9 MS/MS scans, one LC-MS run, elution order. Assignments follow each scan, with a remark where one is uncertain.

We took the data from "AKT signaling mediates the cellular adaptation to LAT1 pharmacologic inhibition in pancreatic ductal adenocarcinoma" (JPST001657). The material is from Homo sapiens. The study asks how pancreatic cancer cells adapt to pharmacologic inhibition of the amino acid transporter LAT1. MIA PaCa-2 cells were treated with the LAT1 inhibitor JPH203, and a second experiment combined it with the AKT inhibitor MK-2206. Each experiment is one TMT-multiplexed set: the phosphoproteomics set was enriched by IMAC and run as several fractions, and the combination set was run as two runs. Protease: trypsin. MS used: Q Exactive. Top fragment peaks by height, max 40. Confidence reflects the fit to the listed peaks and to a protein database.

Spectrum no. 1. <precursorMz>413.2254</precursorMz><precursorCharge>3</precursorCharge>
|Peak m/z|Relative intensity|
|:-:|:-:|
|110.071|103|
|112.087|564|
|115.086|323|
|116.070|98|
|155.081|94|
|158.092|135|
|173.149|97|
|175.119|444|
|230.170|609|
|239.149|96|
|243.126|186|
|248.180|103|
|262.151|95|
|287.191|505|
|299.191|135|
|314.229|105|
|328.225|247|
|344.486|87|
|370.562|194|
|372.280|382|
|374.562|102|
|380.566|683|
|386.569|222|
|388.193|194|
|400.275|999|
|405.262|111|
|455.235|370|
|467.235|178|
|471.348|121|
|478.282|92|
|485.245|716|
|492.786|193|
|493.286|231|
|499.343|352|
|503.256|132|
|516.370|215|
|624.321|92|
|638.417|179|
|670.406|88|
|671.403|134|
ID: [TMT6plex]-GLVRPGS[Phospho]SR 70%; else [TMT6plex]-GLVRPGSS[Phospho]R 25%
Organism: Homo sapiens
Neutral mass: 1236.654 Da
Peaks accounted for (top candidate):
175.119	y1
262.151	y2
287.191	b1
400.275	b2
499.343	b3
328.225	b4++
405.262	b6++
158.092	y1-NH3
388.193	y4-H3PO4
485.245	y5-H3PO4
243.126	y5-H3PO4++
467.235	y8-H2O++
638.417	b4-NH3
372.280	a2
471.348	a3
380.566	precursor-H3PO4+++
155.081	internal PG
112.087	imm R-NH3
230.170	cleaved tag

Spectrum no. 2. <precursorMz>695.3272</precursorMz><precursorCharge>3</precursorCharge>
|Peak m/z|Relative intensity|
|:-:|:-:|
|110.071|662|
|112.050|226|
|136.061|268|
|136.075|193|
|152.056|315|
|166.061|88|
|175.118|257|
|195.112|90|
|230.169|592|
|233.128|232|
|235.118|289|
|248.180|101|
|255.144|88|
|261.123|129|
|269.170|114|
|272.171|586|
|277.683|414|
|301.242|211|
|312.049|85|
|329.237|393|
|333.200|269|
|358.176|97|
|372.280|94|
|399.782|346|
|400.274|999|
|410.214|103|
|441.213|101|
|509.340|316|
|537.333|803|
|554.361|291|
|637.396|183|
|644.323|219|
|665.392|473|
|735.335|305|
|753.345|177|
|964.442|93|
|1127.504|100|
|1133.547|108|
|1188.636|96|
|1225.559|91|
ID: [TMT6plex]-VAHQPPYTQPHC[Carbamidomethyl]S[Phospho]PR 85%; else [TMT6plex]-VAHQPPYT[Phospho]QPHC[Carbamidomethyl]SPR 15%
Modifications: a TMT 6/10/11-plex tag on the N-terminus, carbamidomethylation on C12 and phosphorylation on S13
Chemical formula: C85[13C]4H136N26[15N]O27PS
Share of listed intensity explained: 71%
Bond coverage: 6 of 14
Organism: Homo sapiens
Neutral mass: 2082.960 Da
Peaks accounted for (top candidate):
175.118	y1
272.171	y2
329.237	b1
400.274	b2
537.333	b3
269.170	b3++
665.392	b4
333.200	b4++
255.144	y2-NH3
735.335	y6-H3PO4
964.442	y8-H3PO4
1127.504	y9-H3PO4
301.242	a1
372.280	a2
509.340	a3
637.396	a4
195.112	internal PP
233.128	internal PY-CO
235.118	internal PH
261.123	internal PY
358.176	internal PPY
110.071	imm H
136.075	imm Y
230.169	cleaved tag

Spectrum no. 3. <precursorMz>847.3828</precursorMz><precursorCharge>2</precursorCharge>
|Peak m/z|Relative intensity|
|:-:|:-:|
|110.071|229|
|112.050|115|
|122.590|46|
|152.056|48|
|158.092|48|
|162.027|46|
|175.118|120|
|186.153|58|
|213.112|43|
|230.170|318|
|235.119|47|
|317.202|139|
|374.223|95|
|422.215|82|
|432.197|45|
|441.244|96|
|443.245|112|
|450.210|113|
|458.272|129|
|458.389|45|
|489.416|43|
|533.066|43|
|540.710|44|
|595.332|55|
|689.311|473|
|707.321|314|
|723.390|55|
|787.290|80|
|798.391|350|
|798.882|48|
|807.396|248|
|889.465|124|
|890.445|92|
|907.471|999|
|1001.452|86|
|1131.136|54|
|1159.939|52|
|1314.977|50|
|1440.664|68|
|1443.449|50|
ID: [TMT6plex]-SGS[Phospho]MDPSGAHPSVR 99%
Modifications: a TMT 6/10/11-plex tag on the N-terminus and phosphorylation on S3
Chemical formula: C63[13C]4H110N20[15N]O26PS
Share of listed intensity explained: 71%
Bond coverage: 7 of 13
Organism: Homo sapiens
Neutral mass: 1692.751 Da
Peaks accounted for:
175.118	y1
458.272	y4
595.332	y5
723.390	y7
907.471	y9
317.202	b1
374.223	b2
787.290	b5
158.092	y1-NH3
441.244	y4-NH3
889.465	y9-H2O
890.445	y9-NH3
443.245	b3-H3PO4
689.311	b5-H3PO4
1001.452	b9-H3PO4
798.391	precursor-H3PO4++
235.119	internal HP
450.210	internal PSGAH
110.071	imm H
230.170	cleaved tag

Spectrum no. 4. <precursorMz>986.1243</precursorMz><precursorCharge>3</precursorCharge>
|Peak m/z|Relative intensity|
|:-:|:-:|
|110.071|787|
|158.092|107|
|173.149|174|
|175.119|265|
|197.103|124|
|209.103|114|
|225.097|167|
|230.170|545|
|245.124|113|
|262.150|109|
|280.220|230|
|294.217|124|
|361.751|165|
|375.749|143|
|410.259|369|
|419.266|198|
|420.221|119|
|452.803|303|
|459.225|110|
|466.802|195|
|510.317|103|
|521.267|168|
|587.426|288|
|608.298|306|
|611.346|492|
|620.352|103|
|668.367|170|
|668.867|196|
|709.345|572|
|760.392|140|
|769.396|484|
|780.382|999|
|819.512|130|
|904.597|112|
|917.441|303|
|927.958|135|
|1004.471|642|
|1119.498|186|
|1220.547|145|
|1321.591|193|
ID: [TMT6plex]-K[TMT6plex]YS[Phospho]ISSDNSDTTDSHATSTSASR 90%; else [TMT6plex]-K[TMT6plex]YSIS[Phospho]SDNSDTTDSHATSTSASR 5%
Modifications: a TMT 6/10/11-plex tag on the N-terminus, a TMT 6/10/11-plex tag on K1 and phosphorylation on S3
Chemical formula: C111[13C]8H193N32[15N]2O51P
Share of listed intensity explained: 86%
Bond coverage: 14 of 22
Organism: Homo sapiens
Neutral mass: 2955.351 Da
Peaks accounted for (top candidate):
175.119	y1
262.150	y2
420.221	y4
521.267	y5
608.298	y6
709.345	y7
780.382	y8
917.441	y9
459.225	y9++
1004.471	y10
1119.498	y11
1220.547	y12
1321.591	y13
587.426	b1
294.217	b1++
375.749	b2++
158.092	y1-NH3
245.124	y2-NH3
819.512	b3-H3PO4
410.259	b3-H3PO4++
466.802	b4-H3PO4++
510.317	b5-H3PO4++
611.346	b7-H3PO4++
668.367	b8-H3PO4++
769.396	b10-H3PO4++
927.958	b13-H3PO4++
197.103	internal SH-CO
209.103	internal HA
225.097	internal SH
110.071	imm H
230.170	cleaved tag
668.867	b8-H3PO4++ isotope

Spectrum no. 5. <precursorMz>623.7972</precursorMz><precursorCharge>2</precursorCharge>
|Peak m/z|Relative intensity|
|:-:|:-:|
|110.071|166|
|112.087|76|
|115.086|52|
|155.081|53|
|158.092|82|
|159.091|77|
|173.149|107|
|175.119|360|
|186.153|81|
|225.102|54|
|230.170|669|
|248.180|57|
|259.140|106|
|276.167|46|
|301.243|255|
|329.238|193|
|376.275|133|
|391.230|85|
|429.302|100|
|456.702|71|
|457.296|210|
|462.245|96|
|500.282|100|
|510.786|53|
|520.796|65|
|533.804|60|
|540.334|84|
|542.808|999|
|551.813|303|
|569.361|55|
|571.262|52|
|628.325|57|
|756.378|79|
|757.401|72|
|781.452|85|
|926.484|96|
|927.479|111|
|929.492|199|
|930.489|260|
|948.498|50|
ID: [TMT6plex]-VQM[Oxidation]T[Phospho]WTR 98%
Modifications: a TMT 6/10/11-plex tag on the N-terminus, oxidation on M3 and phosphorylation on T4
Chemical formula: C48[13C]4H85N13[15N]O17PS
Share of listed intensity explained: 40%
Bond coverage: 5 of 6
Organism: Homo sapiens
Neutral mass: 1245.580 Da
Peaks accounted for:
175.119	y1
276.167	y2
462.245	y3
329.238	b1
457.296	b2
158.092	y1-NH3
259.140	y2-NH3
540.334	b3-CH4SO
301.243	a1
429.302	a2
112.087	imm R-NH3
159.091	imm W
230.170	cleaved tag

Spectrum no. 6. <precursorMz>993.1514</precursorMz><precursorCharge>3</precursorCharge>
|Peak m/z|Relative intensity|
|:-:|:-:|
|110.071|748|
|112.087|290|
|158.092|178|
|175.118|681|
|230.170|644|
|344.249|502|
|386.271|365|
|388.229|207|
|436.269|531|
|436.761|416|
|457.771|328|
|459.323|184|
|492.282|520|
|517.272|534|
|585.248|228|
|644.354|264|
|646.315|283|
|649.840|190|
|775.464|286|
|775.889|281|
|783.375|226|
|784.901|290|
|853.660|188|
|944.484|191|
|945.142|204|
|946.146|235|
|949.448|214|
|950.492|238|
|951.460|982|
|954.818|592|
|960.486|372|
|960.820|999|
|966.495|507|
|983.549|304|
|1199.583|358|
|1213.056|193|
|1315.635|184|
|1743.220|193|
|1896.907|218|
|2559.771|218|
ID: [TMT6plex]-RTSSPRS[Phospho]PPSSSEIFTPAHEENVR 90%
Modifications: a TMT 6/10/11-plex tag on the N-terminus and phosphorylation on S7
Chemical formula: C120[13C]4H199N37[15N]O45P
Share of listed intensity explained: 61%
Bond coverage: 10 of 23
Organism: Homo sapiens
Neutral mass: 2976.432 Da
Peaks accounted for:
175.118	y1
388.229	y3
517.272	y4
646.315	y5
783.375	y6
951.460	y8
1199.583	y10
1896.907	y17
386.271	b1
457.771	b6++
158.092	y1-NH3
644.354	b4-NH3
983.549	b7-H3PO4
492.282	b7-H3PO4++
459.323	a2
960.486	precursor-H3PO4+++
585.248	internal PPSSSE
110.071	imm H
112.087	imm R-NH3
230.170	cleaved tag
960.820	precursor-H3PO4+++ isotope

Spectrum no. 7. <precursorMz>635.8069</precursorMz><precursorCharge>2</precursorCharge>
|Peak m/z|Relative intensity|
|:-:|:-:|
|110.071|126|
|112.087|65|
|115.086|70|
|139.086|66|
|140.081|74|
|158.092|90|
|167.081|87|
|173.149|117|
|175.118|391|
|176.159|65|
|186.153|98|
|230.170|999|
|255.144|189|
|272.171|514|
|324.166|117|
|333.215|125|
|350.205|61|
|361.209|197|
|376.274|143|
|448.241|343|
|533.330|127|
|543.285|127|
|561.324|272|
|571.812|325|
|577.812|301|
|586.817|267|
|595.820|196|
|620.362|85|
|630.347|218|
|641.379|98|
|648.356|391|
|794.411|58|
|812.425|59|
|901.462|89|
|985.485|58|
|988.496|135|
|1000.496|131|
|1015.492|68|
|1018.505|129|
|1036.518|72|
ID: [TMT6plex]-MSLSPSS[Phospho]PR 50%; else [TMT6plex]-MSLS[Phospho]PSSPR 45%
Organism: Homo sapiens
Neutral mass: 1269.599 Da
Peaks accounted for (top candidate):
175.118	y1
272.171	y2
361.209	b1
448.241	b2
561.324	b3
648.356	b4
158.092	y1-NH3
255.144	y2-NH3
812.425	y8-H3PO4
630.347	b4-H2O
901.462	b7-H3PO4
333.215	a1
533.330	a3
620.362	a4
586.817	precursor-H3PO4++
112.087	imm R-NH3
230.170	cleaved tag

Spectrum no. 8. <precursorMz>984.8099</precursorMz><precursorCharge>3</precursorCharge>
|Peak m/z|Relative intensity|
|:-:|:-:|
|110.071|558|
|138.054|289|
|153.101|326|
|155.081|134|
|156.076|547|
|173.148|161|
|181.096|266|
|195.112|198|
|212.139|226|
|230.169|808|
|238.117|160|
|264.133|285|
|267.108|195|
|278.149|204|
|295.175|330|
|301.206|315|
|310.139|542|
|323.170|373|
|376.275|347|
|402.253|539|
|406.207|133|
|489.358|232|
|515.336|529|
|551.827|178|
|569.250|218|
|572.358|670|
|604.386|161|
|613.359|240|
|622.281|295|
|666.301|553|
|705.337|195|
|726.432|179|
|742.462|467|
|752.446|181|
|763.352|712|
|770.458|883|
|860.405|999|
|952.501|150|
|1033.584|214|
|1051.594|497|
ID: [TMT6plex]-ATLGPTPTT[Phospho]PPQPPDPSQPPPGPMQH 55%; else [TMT6plex]-ATLGPTPT[Phospho]TPPQPPDPSQPPPGPMQH 25%; else [TMT6plex]-ATLGPTPTTPPQPPDPS[Phospho]QPPPGPMQH 5%
Organism: Homo sapiens
Neutral mass: 2951.408 Da
Peaks accounted for (top candidate):
156.076	y1
569.250	y5
666.301	y6
763.352	y7
860.405	y8
301.206	b1
402.253	b2
515.336	b3
572.358	b4
770.458	b6
267.108	y2-NH3
752.446	b6-H2O
1051.594	b9-H3PO4
742.462	a6
155.081	internal GP
195.112	internal PP
310.139	internal PPD
323.170	internal PPQ
622.281	internal PPDPSQ
110.071	imm H
230.169	cleaved tag

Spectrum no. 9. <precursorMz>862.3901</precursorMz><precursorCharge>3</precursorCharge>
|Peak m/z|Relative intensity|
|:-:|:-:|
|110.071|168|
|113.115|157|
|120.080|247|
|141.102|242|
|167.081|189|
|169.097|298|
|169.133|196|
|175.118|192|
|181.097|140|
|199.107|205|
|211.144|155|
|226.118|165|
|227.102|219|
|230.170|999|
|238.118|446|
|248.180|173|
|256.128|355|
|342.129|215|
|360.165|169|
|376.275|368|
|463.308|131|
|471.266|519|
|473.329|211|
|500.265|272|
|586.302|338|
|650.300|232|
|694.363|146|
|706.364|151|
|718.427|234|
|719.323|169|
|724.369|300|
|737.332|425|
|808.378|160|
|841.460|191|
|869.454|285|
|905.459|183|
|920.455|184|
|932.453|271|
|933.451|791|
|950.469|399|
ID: [TMT6plex]-SAM[Oxidation]DSPVPASMFAPEPSS[Phospho]PGAAR 70%; else [TMT6plex]-SAM[Oxidation]DSPVPASMFAPEPS[Phospho]SPGAAR 20%
Organism: Homo sapiens
Neutral mass: 2584.148 Da
Peaks accounted for (top candidate):
175.118	y1
471.266	y5
650.300	b4
737.332	b5
933.451	b7
724.369	y8-H3PO4
950.469	y10-H3PO4
586.302	b4-CH4SO
719.323	b5-H2O
869.454	b7-CH4SO
905.459	a7
226.118	internal PGA
238.118	internal PAS-H2O
256.128	internal PAS
120.080	imm F
230.170	cleaved tag